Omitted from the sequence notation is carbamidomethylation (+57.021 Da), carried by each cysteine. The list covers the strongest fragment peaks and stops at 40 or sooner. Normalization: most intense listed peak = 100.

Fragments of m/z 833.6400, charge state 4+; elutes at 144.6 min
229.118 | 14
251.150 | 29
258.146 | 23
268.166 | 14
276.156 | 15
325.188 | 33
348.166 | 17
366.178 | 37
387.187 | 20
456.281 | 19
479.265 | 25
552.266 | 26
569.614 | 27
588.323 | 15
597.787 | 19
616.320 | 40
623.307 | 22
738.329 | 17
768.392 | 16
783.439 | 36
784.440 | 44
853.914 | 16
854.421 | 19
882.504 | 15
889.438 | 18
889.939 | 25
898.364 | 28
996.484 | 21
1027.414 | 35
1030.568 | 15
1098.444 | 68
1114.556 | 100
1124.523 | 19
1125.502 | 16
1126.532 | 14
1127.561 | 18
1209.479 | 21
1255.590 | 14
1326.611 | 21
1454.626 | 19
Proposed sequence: HIDIHPENTHILDGNAVDLQAECDAFEEK with an M+1 precursor (prob. 0.90)
Calculated mass: 3329.5259 Da; Explained intensity: 63%; Protein match: Glucosamine-6-phosphate deaminase 1 (GNPDA1, P46926); Location: 96-124; Protein's organism: Homo sapiens; Order not shown by the fragments: H1-I2, P6-H10, I11-D13, G14-N15, L19-Q20, F26-E27, E28-K29
Assigned peaks: 276.16 = y2 | 552.27 = y4 | 623.31 = y5 | 738.33 = y6 | 898.36 = y7 | 1027.41 = y8 | 1098.44 = y9 | 1454.63 = y12 | 251.15 = b2 | 366.18 = b3 | 479.27 = b4 | 616.32 = b5 | 597.79 = b10 2+ | 768.39 = b13 2+ | 853.91 = b15 2+ | 569.61 = b15 3+ | 889.44 = b16 2+ | 996.48 = b18 2+ | 258.15 = y2-H2O | 387.19 = y3-H2O | 1209.48 = y10-NH3 | 348.17 = b3-H2O | 588.32 = a5 | 229.12 = internal ID | 854.42 = b15 2+ isotope | 889.94 = b16 2+ isotope

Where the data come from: Sampled organism(s): Homo sapiens. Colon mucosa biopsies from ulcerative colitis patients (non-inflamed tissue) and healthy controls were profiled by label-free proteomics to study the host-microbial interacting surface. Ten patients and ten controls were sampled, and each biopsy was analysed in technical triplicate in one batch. Sample conditions: material: colon mucosa biopsy (sigmoid); clinical group: ulcerative colitis (non-inflamed tissue); method: nanoLC C18, Q Exactive Plus, positive DDA, label-free. The digest was prepared with trypsin. Dissociation method: HCD.